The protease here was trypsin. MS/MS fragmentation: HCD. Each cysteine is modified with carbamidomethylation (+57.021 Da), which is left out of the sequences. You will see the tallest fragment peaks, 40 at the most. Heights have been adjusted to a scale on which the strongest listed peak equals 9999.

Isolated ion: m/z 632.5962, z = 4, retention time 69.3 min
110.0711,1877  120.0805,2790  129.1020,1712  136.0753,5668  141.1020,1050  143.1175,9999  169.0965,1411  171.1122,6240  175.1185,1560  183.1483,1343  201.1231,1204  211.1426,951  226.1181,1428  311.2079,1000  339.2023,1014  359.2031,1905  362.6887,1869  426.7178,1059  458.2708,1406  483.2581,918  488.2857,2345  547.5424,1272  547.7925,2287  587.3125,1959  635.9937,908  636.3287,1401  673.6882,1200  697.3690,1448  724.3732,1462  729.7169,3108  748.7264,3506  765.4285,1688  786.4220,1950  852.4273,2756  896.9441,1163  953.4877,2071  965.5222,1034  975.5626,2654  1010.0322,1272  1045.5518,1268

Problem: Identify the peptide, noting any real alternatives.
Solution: AVLGPALLCRPWEVLGAHEVPSR
How sure: high

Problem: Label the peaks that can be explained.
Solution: {"y_1": 175.1185, "y_3": 359.2031, "y_4": 458.2708, "y_5": 587.3125, "y_6": 724.3732, "y_6++": 362.6887, "y_8": 852.4273, "y_8++": 426.7178, "y_9": 965.5222, "y_9++": 483.2581, "y_15++": 896.9441, "y_16++": 953.4877, "y_16+++": 635.9937, "y_17++": 1010.0322, "y_17+++": 673.6882, "y_18++": 1045.5518, "y_18+++": 697.3690, "y_19+++": 729.7169, "y_20+++": 748.7264, "y_21+++": 786.4220, "b_2": 171.1122, "a_2": 143.1175, "PA-CO internal": 141.1020, "PA internal": 169.0965, "GPA internal": 226.1181, "LGPA internal": 339.2023, "imm(H)": 110.0711, "y_16+++ M+1": 636.3287}

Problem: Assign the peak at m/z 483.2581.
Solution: The ion y_9++ accounts for m/z 483.2581: the last 9 residues (LGAHEVPSR), charge 2+.

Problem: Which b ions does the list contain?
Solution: b2.

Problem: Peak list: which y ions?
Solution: y1, y3, y4, y5, y6, y8, y9, y15, y16, y17, y18, y19, y20 and y21.

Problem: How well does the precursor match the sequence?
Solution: With a calculated m/z of 632.5955, the error comes to +1.1 ppm.